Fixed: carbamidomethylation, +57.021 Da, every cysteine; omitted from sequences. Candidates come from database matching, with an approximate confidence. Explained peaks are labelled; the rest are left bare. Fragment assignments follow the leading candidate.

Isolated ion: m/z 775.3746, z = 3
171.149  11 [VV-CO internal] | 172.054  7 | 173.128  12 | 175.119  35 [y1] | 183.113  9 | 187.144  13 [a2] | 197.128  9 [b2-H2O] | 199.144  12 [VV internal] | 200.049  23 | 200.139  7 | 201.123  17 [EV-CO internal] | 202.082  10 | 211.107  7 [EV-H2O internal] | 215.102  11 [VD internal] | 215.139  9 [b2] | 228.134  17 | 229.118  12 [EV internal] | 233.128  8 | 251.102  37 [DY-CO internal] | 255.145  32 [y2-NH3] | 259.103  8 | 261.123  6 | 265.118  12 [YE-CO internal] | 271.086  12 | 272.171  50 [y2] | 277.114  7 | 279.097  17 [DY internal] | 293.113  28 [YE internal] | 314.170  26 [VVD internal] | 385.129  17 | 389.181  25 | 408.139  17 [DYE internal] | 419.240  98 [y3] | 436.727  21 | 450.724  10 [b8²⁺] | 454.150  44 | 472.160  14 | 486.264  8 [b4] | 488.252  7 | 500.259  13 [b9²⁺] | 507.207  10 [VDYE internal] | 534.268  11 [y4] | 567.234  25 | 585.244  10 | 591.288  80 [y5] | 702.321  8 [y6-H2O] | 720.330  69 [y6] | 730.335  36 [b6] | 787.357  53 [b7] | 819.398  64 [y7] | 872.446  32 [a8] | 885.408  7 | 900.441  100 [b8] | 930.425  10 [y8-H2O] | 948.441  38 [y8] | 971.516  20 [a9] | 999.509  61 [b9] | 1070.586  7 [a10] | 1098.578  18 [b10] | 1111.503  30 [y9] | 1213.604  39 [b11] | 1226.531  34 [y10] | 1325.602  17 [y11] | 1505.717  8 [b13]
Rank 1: TIRDEDGIVVDYEVEGDFPR (confidence 99%)
Mods: none
Precursor error: +2.2 ppm
Bonds covered: 16 of 19
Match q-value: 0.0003
Residues the ladder does not order: T1-I2, R3-D4, E5-D6

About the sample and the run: Proteins were subjected to digestion with trypsin. Fragmentation: HCD; instrument: Q Exactive.